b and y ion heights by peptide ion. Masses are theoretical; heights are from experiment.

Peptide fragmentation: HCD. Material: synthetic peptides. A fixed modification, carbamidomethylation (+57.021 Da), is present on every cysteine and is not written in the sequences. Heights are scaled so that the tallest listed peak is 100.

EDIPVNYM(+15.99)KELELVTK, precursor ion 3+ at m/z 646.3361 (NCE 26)
1383.719	0.2 <y11>
1269.676	0.2 <y10>
1106.613	0.2 <y9>
959.577	0.9 <y8>
904.479	1.7 <y15^2>
846.966	7.3 <y14^2>
831.482	1.7 <y7>
790.424	100.0 <y13^2>
741.897	8.6 <y12^2>
702.440	2.2 <y6>
692.363	14.0 <y11^2>
674.826	0.2 <b11^2>
668.325	0.3 <b6>
635.342	3.1 <y10^2>
589.356	1.9 <y5>
553.810	1.1 <y9^2>
480.292	1.1 <y8^2>
460.313	1.7 <y4>
358.161	3.4 <b3>
347.229	1.0 <y3>
248.160	3.6 <y2>
245.077	17.8 <b2>
147.113	1.0 <y1>

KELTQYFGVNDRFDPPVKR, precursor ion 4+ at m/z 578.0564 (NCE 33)
967.488	1.3 <b8>
919.471	0.7 <y15^2>
910.467	1.0 <b7>
857.415	12.8 <b14^2>
855.442	6.1 <y14^2>
773.910	16.6 <y13^2>
763.398	11.8 <b6>
700.376	36.7 <y12^2>
671.865	5.3 <y11^2>
622.331	11.4 <y10^2>
600.335	18.8 <b5>
596.388	75.5 <y5>
565.309	5.1 <y9^2>
533.782	0.5 <b9^2>
516.276	1.3 <y13^3>
507.796	5.8 <y8^2>
499.335	31.5 <y4>
472.277	5.5 <b4>
467.253	0.7 <y12^3>
455.737	0.6 <b7^2>
448.246	0.6 <y11^3>
402.282	5.2 <y3>
382.203	0.9 <b6^2>
371.229	7.0 <b3>
303.214	2.5 <y2>
300.671	0.8 <b5^2>
298.698	100.0 <y5^2>
258.145	4.1 <b2>
250.171	15.9 <y4^2>
175.119	24.8 <y1>
167.117	1.4 <y4^3>
152.111	0.3 <y2^2>

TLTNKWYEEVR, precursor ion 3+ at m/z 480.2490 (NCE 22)
1009.510	0.7 <y7>
907.467	0.3 <b7>
881.415	3.6 <y6>
744.404	1.1 <b6>
695.336	4.3 <y5>
669.346	5.1 <y10^2>
612.804	100.0 <y9^2>
583.280	0.2 <b9^2>
562.280	5.4 <y8^2>
558.325	0.5 <b5>
532.273	5.5 <y4>
518.759	0.2 <b8^2>
505.259	3.5 <y7^2>
454.237	0.8 <b7^2>
441.211	0.6 <y6^2>
430.230	0.1 <b4>
403.230	2.8 <y3>
372.706	0.6 <b6^2>
348.172	0.9 <y5^2>
316.187	0.7 <b3>
274.187	2.7 <y2>
266.640	0.3 <y4^2>
215.139	15.2 <b2>
175.119	1.1 <y1>

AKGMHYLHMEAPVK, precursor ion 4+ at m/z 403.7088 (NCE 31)
811.413	7.8 <y7>
801.408	9.1 <b7>
688.324	9.3 <b6>
674.354	17.4 <y6>
635.297	28.8 <b11^2>
612.813	11.8 <y10^2>
599.778	53.1 <b10^2>
544.284	6.6 <y9^2>
543.314	16.6 <y5>
535.257	27.2 <b9^2>
525.260	9.2 <b5>
469.737	54.0 <b8^2>
414.271	23.5 <y4>
408.878	8.3 <y10^3>
401.207	6.2 <b7^2>
400.188	25.1 <b10^3>
343.234	54.0 <y3>
257.161	5.8 <b3>
246.181	15.2 <y2>
200.139	6.4 <b2>
147.113	100.0 <y1>

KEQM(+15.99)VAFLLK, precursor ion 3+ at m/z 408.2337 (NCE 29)
632.307	28.1 <b5>
591.386	61.4 <y5>
533.239	66.6 <b4>
520.349	63.3 <y4>
386.203	46.8 <b3>
373.281	22.6 <y3>
267.123	31.8 <b4^2>
260.197	100.0 <y2>
258.145	7.6 <b2>
147.113	76.2 <y1>

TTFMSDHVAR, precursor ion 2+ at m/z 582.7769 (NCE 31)
1063.499	5.5 <y9>
962.451	100.0 <y8>
815.383	90.3 <y7>
684.342	98.0 <y6>
597.310	21.9 <y5>
532.253	27.3 <y9^2>
482.283	43.5 <y4>
481.729	63.8 <y8^2>
408.195	21.1 <y7^2>
350.171	11.2 <b3>
345.224	7.4 <y3>
342.675	10.9 <y6^2>
246.156	11.2 <y2>
203.103	35.1 <b2>
175.119	7.7 <y1>

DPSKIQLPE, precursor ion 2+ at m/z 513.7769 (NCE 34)
814.467	1.7 <y7>
782.441	11.2 <b7>
727.435	0.6 <y6>
669.357	8.5 <b6>
599.340	0.1 <y5>
541.298	4.1 <b5>
486.256	0.2 <y4>
456.263	1.9 <y8^2>
440.250	1.4 <b8^2>
428.214	3.4 <b4>
391.724	0.9 <b7^2>
358.197	3.7 <y3>
335.182	1.1 <b6^2>
300.119	2.3 <b3>
245.113	100.0 <y2>
213.087	3.1 <b2>
148.060	1.9 <y1>